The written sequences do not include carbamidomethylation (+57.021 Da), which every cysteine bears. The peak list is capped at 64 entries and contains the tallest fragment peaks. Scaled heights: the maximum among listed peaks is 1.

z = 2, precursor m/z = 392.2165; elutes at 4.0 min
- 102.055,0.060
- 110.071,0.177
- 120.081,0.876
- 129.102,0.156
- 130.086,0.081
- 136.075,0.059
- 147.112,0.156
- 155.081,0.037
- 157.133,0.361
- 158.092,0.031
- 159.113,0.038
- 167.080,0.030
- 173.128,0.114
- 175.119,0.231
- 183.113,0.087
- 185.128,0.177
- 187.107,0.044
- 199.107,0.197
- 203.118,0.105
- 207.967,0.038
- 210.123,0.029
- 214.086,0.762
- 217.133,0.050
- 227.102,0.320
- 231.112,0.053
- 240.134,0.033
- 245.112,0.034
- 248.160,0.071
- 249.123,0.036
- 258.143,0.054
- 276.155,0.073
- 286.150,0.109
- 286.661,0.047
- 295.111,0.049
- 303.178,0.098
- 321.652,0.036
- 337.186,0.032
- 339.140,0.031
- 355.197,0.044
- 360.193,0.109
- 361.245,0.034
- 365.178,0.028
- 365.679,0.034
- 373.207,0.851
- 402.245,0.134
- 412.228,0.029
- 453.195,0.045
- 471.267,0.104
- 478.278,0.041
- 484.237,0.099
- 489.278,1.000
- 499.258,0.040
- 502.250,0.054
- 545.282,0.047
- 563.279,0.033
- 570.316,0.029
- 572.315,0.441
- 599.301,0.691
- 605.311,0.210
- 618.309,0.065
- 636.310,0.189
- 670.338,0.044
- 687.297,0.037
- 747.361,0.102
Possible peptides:
1. LAPEPEK (0.99)
PTMs: none
Formula: C35H58N8O12
Theoretical neutral mass: 782.4174 Da
Mass error: +1.3 ppm
Explained intensity: 31%
Bonds covered: 6 of 6
Measured neutral mass: 782.418 Da
Peak annotations: {"102.06": "immonium E", "129.10": "y1-H2O", "130.09": "y1-NH3", "147.11": "y1", "157.13": "a2", "185.13": "b2", "258.14": "y2-H2O", "276.16": "y2", "355.20": "y3-H2O", "373.21": "y3", "453.20": "int. PEPE", "484.24": "y4-H2O", "502.25": "y4", "599.30": "y5", "670.34": "y6"}

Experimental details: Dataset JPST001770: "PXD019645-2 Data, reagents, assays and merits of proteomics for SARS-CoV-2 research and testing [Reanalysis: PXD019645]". Cleaved with trypsin. Which instrument? Orbitrap Fusion Lumos.